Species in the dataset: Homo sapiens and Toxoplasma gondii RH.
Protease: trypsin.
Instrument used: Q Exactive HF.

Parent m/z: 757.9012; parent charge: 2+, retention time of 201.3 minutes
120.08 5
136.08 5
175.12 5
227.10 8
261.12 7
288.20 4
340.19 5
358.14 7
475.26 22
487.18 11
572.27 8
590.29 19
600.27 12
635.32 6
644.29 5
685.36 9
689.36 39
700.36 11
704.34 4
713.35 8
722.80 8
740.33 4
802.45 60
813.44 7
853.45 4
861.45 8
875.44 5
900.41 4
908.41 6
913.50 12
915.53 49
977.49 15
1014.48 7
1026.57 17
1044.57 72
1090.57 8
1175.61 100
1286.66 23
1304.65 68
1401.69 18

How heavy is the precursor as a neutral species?
Computed: 1513.788 Da. Method: (m/z − 1.00728) × 2.

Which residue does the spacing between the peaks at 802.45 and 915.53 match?
Observed difference: 113.08. Matching residue: leucine or isoleucine (L/I). Residue mass: 113.08.

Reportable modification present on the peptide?
Modifications to report: none.

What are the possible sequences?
{"LPEMELLVDSVNR": 0.99}

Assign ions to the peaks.
1175.61 -> y10 | 1044.57 -> y9 | 1304.65 -> y11 | 802.45 -> y7 | 915.53 -> y8 | 689.36 -> y6 | 1286.66 -> y11-18 | 475.26 -> y4 | 590.29 -> y5 | 1401.69 -> y12 | 1026.57 -> y9-18 | 600.27 -> b5 | 487.18 -> internal PEME | 685.36 -> a6 | 713.35 -> b6 | 227.10 -> internal PE | 572.27 -> y5-18 | 358.14 -> internal PEM | 175.12 -> y1 | 340.19 -> b3

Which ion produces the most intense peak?
Peak m/z 1175.61 -> y10: the last 10 residues (MELLVDSVNR), charge 1+.

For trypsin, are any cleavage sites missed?
Zero missed sites.